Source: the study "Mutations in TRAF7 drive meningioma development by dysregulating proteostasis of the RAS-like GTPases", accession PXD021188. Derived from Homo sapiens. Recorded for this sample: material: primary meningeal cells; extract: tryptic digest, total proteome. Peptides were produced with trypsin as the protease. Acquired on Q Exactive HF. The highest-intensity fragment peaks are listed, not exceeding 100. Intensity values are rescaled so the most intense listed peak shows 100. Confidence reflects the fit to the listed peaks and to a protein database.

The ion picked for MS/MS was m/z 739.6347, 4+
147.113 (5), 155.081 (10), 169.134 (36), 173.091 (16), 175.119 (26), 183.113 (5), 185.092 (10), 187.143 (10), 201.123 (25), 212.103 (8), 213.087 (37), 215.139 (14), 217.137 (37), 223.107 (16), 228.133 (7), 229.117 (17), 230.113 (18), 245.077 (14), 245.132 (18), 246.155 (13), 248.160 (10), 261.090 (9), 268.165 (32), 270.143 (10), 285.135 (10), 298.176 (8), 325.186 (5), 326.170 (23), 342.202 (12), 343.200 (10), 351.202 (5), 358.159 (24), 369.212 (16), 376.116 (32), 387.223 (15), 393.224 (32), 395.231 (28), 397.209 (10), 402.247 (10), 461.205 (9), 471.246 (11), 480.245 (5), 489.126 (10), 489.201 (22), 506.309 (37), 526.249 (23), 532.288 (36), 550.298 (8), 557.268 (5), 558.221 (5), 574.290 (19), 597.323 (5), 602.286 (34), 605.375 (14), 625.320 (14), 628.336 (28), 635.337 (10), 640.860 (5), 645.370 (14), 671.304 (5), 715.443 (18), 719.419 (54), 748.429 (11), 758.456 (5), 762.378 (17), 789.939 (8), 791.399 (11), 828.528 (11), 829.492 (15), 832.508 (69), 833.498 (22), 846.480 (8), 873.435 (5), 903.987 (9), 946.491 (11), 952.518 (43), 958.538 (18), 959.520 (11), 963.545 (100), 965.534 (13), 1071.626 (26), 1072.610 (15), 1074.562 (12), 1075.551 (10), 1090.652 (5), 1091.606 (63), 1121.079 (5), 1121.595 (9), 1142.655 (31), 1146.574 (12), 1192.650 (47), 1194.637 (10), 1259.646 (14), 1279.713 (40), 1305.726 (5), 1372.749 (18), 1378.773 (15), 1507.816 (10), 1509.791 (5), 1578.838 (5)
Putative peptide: IMEDLLSSYPDLAEVHALEALIHFTK (confidence 0.99)
Calculated monoisotopic mass: 2954.5099 Da
Mass error: -0.1 ppm
Intensity explained: 37%
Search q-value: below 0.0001
Source protein: Superkiller complex protein 3 (SKIC3, Q6PGP7)
Protein positions: 408-433
Taxon: Homo sapiens
Residues the ladder does not order: I1-M2, E3-D4, S7-Y9
Ion assignments: 147.113 y1 | 217.137 a2 | 245.132 b2 | 248.160 y2 | 326.170 int. PDL | 342.202 int. DLL | 358.159 int. EDL | 376.116 int. MED | 395.231 y3 | 397.209 int. PDLA | 461.205 a4 | 471.246 int. EDLL | 489.201 b4 | 526.249 int. PDLAE | 532.288 y4 | 574.290 a5 | 602.286 b5 | 625.320 int. PDLAEV | 628.336 y5-NH3 | 635.337 y17³⁺ | 645.370 y5 | 758.456 y6 | 789.939 y14²⁺ | 829.492 y7 | 846.480 y15²⁺ | 903.987 y16²⁺ | 952.518 y17²⁺ | 958.538 y8 | 1071.626 y9 | 1121.079 y20²⁺ | 1142.655 y10 | 1279.713 y11 | 1378.773 y12 | 1507.816 y13
Likely co-fragmented peptide: ATLTQMLNVIFAR, charge 2, m/z 739.42; its peaks: 173.091 b2 | 175.119 y1 | 246.155 y2 | 387.223 b4 | 393.224 y3 | 506.309 y4 | 605.375 y5 | 719.419 y6 | 832.508 y7 | 963.545 y8 | 1091.606 y9 | 1192.650 y10 | 1305.726 y11